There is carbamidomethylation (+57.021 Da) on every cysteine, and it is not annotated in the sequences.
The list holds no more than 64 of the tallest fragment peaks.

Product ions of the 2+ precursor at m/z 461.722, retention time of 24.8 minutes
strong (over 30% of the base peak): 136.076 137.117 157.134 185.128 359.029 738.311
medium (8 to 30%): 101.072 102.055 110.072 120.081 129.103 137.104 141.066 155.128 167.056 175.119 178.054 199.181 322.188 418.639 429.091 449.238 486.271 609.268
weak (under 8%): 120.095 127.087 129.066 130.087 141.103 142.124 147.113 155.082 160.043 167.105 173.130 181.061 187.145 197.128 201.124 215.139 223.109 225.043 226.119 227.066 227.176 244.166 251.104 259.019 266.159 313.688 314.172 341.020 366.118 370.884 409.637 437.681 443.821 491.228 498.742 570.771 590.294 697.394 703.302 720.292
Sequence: AIECYTR[Label:13C(6)15N(4)]
P(correct): 95%
Mods: a heavy SILAC label on R7
Calculated monoisotopic mass: 921.4254 Da
Bonds covered: 4 of 6
From protein: RNA polymerase II-associated protein 3 (RPAP3, Q9H6T3)
Precursor neutral mass: 921.429 Da
Stretches of unproven order: A1-I2, Y5-T6
Fragment matches:
  102.055 immonium E
  136.076 immonium Y
  157.134 a2
  185.128 b2
  314.172 b3
  449.238 y3
  609.268 y4
  738.311 b6

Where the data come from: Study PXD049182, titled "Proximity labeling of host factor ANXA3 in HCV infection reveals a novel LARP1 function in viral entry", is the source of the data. Experimental condition: organism: Homo sapiens; hepatitis C virus; strain: Huh7.5; material: cell lysate streptavidin pull-down; extract: biotinylated proteins, streptavidin enrichment, in-gel trypsin digest. The proteins were cleaved with trypsin. Acquisition details: instrument Q Exactive, fragmentation HCD.